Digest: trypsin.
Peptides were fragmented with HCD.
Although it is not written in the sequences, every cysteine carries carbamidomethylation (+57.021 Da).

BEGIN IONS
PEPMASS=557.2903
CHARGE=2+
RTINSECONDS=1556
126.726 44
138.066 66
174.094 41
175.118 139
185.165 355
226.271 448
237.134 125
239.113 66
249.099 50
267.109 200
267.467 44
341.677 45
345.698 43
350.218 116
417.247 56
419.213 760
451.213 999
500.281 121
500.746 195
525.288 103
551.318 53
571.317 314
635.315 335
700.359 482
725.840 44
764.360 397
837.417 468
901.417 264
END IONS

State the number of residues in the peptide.
It contains 9 residues.

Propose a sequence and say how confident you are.
IVHEAM(ox)IER
Confidence: firm

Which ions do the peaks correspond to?
  175.118 y1
  185.165 a2
  237.134 internal-VH
  239.113 internal-HE-CO
  249.099 internal-HE-H2O
  267.109 internal-HE
  350.218 b3
  417.247 y3
  419.213 y7-CH4SO++
  451.213 y7++
  500.281 y4-CH4SO
  500.746 y8++
  525.288 precursor-CH4SO++
  571.317 y5-CH4SO
  635.315 y5
  700.359 y6-CH4SO
  764.360 y6
  837.417 y7-CH4SO
  901.417 y7

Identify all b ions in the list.
b3.

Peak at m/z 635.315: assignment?
The peak at m/z 635.315 belongs to y5, i.e. the last 5 residues (AMIER), charge 1+.

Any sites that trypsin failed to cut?
There are none.

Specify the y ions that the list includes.
y1, y3, y5, y6, y7 and y8.